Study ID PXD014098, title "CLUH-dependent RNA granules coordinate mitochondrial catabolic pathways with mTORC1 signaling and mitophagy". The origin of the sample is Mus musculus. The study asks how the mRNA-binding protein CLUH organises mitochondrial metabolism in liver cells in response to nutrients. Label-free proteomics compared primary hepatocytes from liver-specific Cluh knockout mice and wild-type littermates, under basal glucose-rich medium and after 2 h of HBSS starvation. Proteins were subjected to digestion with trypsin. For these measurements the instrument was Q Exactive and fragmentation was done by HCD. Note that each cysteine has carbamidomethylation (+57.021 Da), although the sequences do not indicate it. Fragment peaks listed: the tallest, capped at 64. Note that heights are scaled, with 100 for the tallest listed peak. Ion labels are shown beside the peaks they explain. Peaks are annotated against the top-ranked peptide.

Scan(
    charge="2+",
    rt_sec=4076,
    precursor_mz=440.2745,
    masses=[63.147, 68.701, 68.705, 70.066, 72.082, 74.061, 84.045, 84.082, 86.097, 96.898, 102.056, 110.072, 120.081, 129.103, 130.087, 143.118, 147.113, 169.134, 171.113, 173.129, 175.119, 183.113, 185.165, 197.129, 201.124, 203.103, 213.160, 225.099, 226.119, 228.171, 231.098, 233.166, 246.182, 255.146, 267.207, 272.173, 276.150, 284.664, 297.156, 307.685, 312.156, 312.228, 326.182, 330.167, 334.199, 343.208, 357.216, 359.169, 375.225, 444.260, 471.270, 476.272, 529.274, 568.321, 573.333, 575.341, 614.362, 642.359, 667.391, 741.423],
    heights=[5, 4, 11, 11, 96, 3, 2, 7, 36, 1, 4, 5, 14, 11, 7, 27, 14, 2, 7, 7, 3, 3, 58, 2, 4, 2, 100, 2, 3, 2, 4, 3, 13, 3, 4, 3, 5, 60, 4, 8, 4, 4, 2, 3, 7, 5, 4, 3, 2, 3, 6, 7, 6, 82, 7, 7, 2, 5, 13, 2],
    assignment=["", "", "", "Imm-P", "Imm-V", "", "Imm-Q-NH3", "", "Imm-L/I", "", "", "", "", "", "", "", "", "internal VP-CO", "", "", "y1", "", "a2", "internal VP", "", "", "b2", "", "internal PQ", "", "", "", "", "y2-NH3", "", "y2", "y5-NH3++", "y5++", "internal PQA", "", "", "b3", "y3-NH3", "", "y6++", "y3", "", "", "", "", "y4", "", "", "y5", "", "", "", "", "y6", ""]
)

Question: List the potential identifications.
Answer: {"VLVPQAPR": 0.99}
Likely interfering peptide: AVSRDIVVTEVK (3+), giving y1 147.113, b2 171.113, y2 246.182, y3 375.225, y4 476.272, b5 529.274, y5 575.341, b6 642.359, b7 741.423